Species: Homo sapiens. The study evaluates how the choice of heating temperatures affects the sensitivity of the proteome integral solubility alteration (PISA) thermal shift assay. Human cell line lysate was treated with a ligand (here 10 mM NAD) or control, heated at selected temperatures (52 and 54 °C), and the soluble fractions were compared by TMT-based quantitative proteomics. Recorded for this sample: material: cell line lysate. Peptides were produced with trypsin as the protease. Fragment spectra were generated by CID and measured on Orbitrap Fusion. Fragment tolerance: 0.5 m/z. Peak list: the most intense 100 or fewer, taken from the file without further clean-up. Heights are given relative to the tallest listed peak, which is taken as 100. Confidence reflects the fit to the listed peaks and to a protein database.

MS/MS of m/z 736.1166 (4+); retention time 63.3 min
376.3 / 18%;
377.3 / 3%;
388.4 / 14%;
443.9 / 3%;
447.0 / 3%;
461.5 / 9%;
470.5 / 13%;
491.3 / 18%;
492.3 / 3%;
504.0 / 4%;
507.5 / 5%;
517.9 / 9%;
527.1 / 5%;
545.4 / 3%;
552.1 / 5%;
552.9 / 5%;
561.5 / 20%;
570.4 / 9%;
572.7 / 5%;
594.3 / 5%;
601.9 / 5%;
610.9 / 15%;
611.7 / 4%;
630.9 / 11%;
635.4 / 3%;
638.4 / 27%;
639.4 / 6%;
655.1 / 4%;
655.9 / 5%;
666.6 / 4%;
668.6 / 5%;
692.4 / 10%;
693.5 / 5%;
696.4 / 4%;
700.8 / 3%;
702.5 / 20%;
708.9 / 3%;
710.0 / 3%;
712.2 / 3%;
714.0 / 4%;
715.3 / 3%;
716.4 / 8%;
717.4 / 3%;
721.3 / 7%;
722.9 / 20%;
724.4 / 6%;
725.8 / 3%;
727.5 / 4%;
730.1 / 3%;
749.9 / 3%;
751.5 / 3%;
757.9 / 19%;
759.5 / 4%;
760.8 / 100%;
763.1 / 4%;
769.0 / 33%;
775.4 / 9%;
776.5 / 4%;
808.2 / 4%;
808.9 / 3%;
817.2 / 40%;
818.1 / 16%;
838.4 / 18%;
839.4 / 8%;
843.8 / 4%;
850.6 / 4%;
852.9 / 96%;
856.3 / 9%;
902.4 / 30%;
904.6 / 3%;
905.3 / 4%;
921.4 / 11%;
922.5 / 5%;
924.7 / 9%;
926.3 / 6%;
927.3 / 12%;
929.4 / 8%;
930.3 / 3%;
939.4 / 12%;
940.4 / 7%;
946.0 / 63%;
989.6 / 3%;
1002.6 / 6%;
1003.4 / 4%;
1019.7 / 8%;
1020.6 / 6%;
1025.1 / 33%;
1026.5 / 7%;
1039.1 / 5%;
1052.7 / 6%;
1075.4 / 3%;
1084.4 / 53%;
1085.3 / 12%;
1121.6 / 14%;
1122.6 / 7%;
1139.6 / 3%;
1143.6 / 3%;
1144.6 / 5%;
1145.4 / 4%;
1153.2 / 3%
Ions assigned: 376.3 is y1, 491.3 is y2, 638.4 is y3, 775.4 is y4, 388.4 is y4 2+, 817.2 is y10 2+, 852.9 is y11 2+, 902.4 is y12 2+, 594.3 is b3, 838.4 is b5, 939.4 is b6, 1139.6 is b8, 570.4 is b8 2+, 760.8 is b12 2+, 1084.4 is b16 2+, 921.4 is b6-H2O, 1121.6 is b8-H2O, 377.3 is y1 iso1, 492.3 is y2 iso1, 639.4 is y3 iso1, 776.5 is y4 iso1, 839.4 is b5 iso1, 922.5 is b6-H2O iso1, 940.4 is b6 iso1
Candidate sequences:
#1 [TMT6plex]-YSNEDTLSVALPYFWEHFDK[TMT6plex] with a sodium ion in place of a proton (+21.982 Da); the site is not settled 0.90
Protein's organism: Homo sapiens